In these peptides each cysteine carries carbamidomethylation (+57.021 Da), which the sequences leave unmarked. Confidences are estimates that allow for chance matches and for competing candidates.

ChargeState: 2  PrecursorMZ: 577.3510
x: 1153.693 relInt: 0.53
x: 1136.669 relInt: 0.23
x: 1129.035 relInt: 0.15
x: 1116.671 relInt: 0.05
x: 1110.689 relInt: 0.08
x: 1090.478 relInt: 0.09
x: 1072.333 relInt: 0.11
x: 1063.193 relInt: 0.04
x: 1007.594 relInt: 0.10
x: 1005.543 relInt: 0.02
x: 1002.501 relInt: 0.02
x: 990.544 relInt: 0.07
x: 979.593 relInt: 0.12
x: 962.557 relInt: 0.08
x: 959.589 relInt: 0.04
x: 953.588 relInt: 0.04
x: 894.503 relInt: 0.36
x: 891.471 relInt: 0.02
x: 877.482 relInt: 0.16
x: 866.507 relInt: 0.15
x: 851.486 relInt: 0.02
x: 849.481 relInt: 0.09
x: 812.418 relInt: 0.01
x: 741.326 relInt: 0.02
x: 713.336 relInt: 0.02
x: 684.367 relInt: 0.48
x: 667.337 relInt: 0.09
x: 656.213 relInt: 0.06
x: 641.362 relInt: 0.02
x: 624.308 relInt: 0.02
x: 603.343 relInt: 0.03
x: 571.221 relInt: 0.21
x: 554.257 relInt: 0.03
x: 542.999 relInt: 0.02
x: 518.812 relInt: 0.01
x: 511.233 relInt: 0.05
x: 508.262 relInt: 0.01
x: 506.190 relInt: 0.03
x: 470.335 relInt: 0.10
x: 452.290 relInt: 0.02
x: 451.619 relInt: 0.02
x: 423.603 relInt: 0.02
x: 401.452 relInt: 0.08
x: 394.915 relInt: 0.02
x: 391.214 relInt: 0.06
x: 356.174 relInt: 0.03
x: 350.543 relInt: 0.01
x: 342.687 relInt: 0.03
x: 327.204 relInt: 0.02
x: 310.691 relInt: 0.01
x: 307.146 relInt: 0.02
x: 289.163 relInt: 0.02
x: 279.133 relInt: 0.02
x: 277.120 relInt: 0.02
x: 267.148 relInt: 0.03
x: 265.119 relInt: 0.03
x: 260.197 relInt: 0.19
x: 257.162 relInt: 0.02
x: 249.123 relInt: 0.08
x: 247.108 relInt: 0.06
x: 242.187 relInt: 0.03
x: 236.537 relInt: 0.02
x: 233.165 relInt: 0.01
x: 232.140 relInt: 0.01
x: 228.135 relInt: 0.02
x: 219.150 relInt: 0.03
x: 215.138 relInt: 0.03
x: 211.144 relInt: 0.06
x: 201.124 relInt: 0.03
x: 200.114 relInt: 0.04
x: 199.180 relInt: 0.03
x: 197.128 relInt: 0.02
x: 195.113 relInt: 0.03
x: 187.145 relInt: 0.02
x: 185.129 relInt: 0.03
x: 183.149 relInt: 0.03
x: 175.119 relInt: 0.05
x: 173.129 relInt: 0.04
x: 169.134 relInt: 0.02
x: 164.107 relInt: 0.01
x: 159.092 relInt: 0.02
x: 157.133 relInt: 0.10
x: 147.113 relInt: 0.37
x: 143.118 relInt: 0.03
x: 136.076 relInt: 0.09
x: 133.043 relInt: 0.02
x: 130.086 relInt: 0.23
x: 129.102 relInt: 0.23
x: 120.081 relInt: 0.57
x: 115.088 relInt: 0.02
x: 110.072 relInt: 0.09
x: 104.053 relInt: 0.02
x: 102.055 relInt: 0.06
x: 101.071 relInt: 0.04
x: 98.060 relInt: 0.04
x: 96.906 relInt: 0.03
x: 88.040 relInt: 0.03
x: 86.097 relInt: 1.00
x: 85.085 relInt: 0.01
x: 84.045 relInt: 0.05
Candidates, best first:
- [+43.0058]-RLEEIPLIK	55%
- another sequence or form	45%
Measured neutral mass: 1152.687 Da
What each peak is: 147.113 (y1), 260.197 (y2), 470.335 (y4), 200.114 (b1), 684.367 (b5), 342.687 (b5++), 391.214 (b6++), 894.503 (b7), 1007.594 (b8), 129.102 (y1-H2O), 130.086 (y1-NH3), 242.187 (y2-H2O), 554.257 (b4-NH3), 667.337 (b5-NH3), 877.482 (b7-NH3), 866.507 (a7), 979.593 (a8), 1153.693 (p), 183.149 (internal-IP-CO), 211.144 (internal-IP), 84.045 (imm E-H2O), 86.097 (imm L/I), 102.055 (imm E)

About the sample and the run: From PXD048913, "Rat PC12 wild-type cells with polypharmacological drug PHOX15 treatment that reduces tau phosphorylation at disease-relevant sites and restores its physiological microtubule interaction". Sampled organism(s): Rattus norvegicus. NGF-differentiated PC12 cells were lysed in 8 M urea, reduced, alkylated and digested with trypsin/Lys-C; phosphopeptides were enriched with TiO2. Nano-LC on a PepMap C18 column, 180 min gradient, Q Exactive, label-free quantification. The sample was digested using trypsin. Instrument of acquisition: Q Exactive.